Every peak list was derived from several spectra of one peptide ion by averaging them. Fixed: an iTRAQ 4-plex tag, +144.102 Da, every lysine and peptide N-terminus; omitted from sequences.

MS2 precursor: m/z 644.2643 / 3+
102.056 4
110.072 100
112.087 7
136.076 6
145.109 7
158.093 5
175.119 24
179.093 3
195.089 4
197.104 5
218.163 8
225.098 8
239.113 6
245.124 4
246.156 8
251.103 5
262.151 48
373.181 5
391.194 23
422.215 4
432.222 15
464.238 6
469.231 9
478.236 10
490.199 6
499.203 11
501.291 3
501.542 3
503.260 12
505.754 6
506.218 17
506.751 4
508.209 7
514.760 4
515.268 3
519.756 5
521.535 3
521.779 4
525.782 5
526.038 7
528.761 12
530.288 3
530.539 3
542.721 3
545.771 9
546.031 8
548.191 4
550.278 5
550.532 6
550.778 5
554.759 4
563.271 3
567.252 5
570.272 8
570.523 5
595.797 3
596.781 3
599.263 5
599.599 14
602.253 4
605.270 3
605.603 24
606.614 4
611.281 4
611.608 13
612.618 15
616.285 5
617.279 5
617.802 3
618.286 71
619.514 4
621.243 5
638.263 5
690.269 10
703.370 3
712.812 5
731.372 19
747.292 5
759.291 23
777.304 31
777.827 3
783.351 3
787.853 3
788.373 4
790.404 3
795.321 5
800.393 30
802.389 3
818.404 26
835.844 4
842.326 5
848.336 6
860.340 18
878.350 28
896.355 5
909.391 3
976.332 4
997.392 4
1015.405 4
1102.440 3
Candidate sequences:
- TGEADLSHTSS[Phospho]DDESR (fair)
- TGEADLSHTS[Phospho]SDDESR (speculative)
- TGEADLSHT[Phospho]SSDDESR (speculative)
Fragment assignments (first sequence):
  102.06 imm. E
  110.07 imm. H
  112.09 imm. R-NH3
  145.11 tag ion
  158.09 y1-NH3+
  175.12 y1+
  197.10 int. SH-CO
  218.16 a1+
  225.10 int. SH
  239.11 int. HT
  245.12 y2-NH3+
  246.16 b1+
  262.15 y2+
  373.18 y3-H2O+
  391.19 y3+
  432.22 b3+
  469.23 b8-H2O++
  478.24 b8++
  503.26 b4+
  506.22 y4+
  508.21 y9-H3PO4++
  519.76 b9-H2O++
  528.76 b9++
  548.19 y9-H2O++
  563.27 b10-H2O++
  611.61 precursor-H3PO4+++
  618.29 b5+
  621.24 y5+
  638.26 precursor-H2O+++
  690.27 y6-H3PO4+
  703.37 a6+
  731.37 b6+
  777.30 y7-H3PO4+
  790.40 a7+
  800.39 b7-H2O+
  818.40 b7+
  878.35 y8-H3PO4+
  976.33 y8+
  1015.41 y9-H3PO4+
  1102.44 y10-H3PO4+

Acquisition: The sample material stems from Mus musculus. These are HCD spectra.